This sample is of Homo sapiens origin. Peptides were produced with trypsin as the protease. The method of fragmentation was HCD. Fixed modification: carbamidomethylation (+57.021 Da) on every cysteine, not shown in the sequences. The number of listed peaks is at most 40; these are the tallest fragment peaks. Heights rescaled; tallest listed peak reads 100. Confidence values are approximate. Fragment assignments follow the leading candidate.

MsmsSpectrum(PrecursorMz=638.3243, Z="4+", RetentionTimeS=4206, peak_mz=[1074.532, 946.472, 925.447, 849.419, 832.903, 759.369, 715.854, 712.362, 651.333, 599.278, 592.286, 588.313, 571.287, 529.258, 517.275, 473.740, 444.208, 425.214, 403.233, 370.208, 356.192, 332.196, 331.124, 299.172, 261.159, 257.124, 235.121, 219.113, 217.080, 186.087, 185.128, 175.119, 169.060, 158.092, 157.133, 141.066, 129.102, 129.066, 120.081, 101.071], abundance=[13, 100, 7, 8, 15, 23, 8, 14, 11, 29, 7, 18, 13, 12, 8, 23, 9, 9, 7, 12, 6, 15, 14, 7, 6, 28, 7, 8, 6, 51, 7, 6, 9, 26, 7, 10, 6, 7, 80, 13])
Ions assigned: {"y1 +R": 175.119, "y3 +YS": 425.214, "y5 +SS": 599.278, "y6 +I": 712.362, "y7 +H": 849.419, "y8 +P": 946.472, "y8²⁺": 473.740, "y9 +Q": 1074.532, "y11²⁺ +NL": 651.333, "y12²⁺ +E": 715.854, "y13²⁺ +S": 759.369, "y14²⁺ +F": 832.903, "y16²⁺ +GQ": 925.447, "b2 +NA": 186.087, "b3 +A": 257.124, "b4 +L": 370.208, "b5 +F": 517.275, "b6 +A": 588.313, "y9-NH3²⁺": 529.258, "b2-NH3": 169.060, "b6-NH3": 571.287, "a2": 158.092, "int. AL-CO": 157.133, "int. AL": 185.128, "int. SE": 217.080, "int. FA": 219.113, "int. LF": 261.159, "int. LGQ": 299.172, "int. SEN": 331.124, "int. ALF": 332.196, "int. NLQ": 356.192, "int. AALF": 403.233, "int. SENL": 444.208, "imm Q": 101.071, "imm F": 120.081}
Interpretation: NAALFALGQFSENLQPHISSYSR
Chance of being right: 99%
Alternative assignments: none in contention
Modified residues: none | Molecular formula: C114H172N32O35 | Monoisotopic mass: 2549.2663 Da | Mass error: +0.7 ppm | Protein match: Importin-4 (IPO4, Q8TEX9) | Protein's organism: Homo sapiens | Measured neutral mass: 2549.268 Da | Order not shown by the fragments: N1-A2, G8-Q9, N13-L14, Y21-S22